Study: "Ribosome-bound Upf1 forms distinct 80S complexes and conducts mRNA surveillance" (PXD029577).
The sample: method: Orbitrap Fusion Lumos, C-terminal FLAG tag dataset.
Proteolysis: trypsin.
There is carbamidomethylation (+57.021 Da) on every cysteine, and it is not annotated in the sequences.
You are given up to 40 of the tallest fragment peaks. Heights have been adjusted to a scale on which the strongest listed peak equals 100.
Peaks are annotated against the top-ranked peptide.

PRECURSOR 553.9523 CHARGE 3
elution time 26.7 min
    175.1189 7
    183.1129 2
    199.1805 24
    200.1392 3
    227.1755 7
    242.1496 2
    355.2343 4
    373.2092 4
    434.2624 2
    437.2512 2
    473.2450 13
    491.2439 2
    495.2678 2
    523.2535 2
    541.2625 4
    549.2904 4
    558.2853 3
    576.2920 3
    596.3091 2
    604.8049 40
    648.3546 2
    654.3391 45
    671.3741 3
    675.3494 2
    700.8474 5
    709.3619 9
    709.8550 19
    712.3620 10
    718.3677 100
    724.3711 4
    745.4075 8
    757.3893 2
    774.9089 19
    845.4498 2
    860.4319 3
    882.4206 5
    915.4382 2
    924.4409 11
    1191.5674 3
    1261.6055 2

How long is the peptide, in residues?
The peptide is 15 residues long.

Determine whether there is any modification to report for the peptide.
No modification to report.

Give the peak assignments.
654.3391 (b6-NH3), 745.4075 (y7), 373.2092 (y7++), 549.2904 (y5), 541.2625 (b5-NH3), 860.4319 (y8), 558.2853 (b5), 671.3741 (b6), 648.3546 (y6), 434.2624 (y4), 915.4382 (b8)

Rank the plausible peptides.
KVESNIEDPVDSSIK
Certainty: 0.99
Also possible: none found